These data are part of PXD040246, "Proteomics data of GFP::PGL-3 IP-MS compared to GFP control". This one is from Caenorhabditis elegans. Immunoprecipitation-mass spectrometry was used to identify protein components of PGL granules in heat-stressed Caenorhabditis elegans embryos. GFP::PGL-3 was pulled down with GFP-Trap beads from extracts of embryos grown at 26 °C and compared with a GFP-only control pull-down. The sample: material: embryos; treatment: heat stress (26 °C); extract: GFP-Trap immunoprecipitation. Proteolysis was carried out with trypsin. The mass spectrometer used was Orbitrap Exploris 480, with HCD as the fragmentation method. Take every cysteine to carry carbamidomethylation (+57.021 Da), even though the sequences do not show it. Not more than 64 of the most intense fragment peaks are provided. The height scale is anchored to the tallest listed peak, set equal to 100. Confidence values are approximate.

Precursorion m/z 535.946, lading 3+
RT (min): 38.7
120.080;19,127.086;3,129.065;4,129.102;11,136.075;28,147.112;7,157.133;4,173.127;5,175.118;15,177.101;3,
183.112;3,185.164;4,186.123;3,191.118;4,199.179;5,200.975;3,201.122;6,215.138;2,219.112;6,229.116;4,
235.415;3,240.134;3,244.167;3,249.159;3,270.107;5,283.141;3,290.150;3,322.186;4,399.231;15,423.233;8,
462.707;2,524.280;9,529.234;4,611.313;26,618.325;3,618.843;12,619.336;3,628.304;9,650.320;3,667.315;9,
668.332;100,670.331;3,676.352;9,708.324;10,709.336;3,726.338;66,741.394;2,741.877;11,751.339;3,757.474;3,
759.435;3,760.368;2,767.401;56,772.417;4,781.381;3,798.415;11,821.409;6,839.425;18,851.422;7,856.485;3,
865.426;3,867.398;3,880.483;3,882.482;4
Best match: RLEPGDVIDSTTFR - firm, 99%
Elemental formula: C69H112N20O24 | Calculated monoisotopic mass: 1604.8158 Da | Explained intensity: 63% | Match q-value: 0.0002 | Measured neutral mass: 1604.816 Da | Residues whose order the peaks leave open: R1-E3, P4-D6
Fragment annotation: 120.080 Imm-F, 127.086 b2-NH3^2+, 175.118 y1, 191.118 b3-H2O^2+, 201.122 int. ID-CO, 229.116 int. ID, 240.134 b4-NH3^2+, 270.107 int. PGD, 322.186 y2, 399.231 b3, 423.233 y3, 524.280 y4, 611.313 y5, 650.320 b6-H2O, 668.332 b6, 708.324 y6-H2O, 726.338 y6, 767.401 b7, 821.409 y7-H2O, 839.425 y7, 880.483 b8